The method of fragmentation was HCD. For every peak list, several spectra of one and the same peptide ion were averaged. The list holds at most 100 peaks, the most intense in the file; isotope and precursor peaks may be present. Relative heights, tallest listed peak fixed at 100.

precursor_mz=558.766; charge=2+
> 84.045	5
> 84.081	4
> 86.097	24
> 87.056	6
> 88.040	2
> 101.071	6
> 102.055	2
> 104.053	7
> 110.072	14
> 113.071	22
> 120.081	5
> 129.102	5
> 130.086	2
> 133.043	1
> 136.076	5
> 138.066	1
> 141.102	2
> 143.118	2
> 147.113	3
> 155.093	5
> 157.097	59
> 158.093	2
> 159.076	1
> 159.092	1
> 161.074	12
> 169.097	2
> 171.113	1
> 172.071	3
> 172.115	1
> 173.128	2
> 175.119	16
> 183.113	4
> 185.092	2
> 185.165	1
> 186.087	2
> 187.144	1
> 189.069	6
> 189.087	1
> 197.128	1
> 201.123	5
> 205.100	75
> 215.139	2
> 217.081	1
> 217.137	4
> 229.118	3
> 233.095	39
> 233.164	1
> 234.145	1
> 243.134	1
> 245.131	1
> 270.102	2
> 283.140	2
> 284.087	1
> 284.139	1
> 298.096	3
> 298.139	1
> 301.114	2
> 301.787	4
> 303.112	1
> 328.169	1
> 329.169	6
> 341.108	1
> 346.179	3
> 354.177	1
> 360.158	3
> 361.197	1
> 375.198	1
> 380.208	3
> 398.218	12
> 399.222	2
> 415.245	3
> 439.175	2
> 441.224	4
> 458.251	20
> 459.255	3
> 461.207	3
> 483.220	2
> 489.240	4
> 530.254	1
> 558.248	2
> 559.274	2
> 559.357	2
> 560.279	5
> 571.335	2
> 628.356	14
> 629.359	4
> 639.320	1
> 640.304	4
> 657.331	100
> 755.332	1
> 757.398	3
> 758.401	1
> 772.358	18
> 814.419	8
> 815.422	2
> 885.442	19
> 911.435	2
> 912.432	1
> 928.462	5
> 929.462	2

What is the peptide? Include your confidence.
GMNGEGLPWR
Est. probability: 0.99
Not ruled out: none close

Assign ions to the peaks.
175.119,y1
361.197,y2
458.251,y3
571.335,y4
628.356,y5
757.398,y6
814.419,y7
928.462,y8
530.254,y9++
189.069,b2
303.112,b3
158.093,y1-NH3
441.224,y3-NH3
911.435,y8-NH3
161.074,a2
301.114,int. NGE
84.045,E-H2O immonium
86.097,L/I immonium
87.056,N immonium
102.055,E immonium
104.053,M immonium
159.092,W immonium
459.255,y3 isotope
629.359,y5 isotope
758.401,y6 isotope
815.422,y7 isotope
912.432,y8-NH3 isotope
929.462,y8 isotope

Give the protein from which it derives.
FAD:protein FMN transferase (apbE, P0AB85), residues 219 to 228.

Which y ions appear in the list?
y1, y2, y3, y4, y5, y6, y7, y8 and y9.

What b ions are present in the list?
b2 and b3.